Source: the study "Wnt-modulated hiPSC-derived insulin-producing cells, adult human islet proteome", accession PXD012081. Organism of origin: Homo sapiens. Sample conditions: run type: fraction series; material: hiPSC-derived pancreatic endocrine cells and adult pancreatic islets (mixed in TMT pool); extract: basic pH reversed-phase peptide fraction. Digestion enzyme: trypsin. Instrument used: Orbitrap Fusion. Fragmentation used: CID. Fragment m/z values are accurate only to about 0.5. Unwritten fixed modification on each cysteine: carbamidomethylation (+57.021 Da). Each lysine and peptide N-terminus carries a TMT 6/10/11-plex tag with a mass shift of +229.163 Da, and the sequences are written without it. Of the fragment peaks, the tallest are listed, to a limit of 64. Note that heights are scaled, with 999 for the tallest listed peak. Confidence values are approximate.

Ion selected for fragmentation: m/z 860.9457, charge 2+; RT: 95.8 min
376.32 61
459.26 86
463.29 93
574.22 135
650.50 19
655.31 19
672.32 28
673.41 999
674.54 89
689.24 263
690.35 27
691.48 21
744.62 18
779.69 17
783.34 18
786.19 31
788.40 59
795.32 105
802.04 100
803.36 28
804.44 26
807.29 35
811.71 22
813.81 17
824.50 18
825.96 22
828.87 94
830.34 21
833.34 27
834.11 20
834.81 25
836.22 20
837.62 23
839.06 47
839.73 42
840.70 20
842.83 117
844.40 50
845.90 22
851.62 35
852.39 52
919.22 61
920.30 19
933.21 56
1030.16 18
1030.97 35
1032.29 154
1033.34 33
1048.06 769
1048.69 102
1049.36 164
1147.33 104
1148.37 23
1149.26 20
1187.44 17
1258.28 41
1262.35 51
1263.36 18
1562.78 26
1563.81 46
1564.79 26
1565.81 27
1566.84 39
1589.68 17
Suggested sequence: NDDDIMDPISK
Probability: 99%
Modified residues: only the fixed ones | Mass error: +0.8 ppm | Explained intensity: 64% | From protein: Serine/threonine-protein phosphatase 4 regulatory subunit 3A (PPP4R3A, Q6IN85) | Organism: Homo sapiens | Neutral mass: 1719.877 Da
Assignments:
376.32,y1
459.26,b2
463.29,y2
574.22,b3
672.32,b4-NH3
673.41,y4
674.54,y4 isotope
689.24,b4
690.35,b4 isotope
788.40,y5
802.04,b5
933.21,b6
1032.29,y7
1033.34,y7 isotope
1048.06,b7
1147.33,y8
1148.37,y8 isotope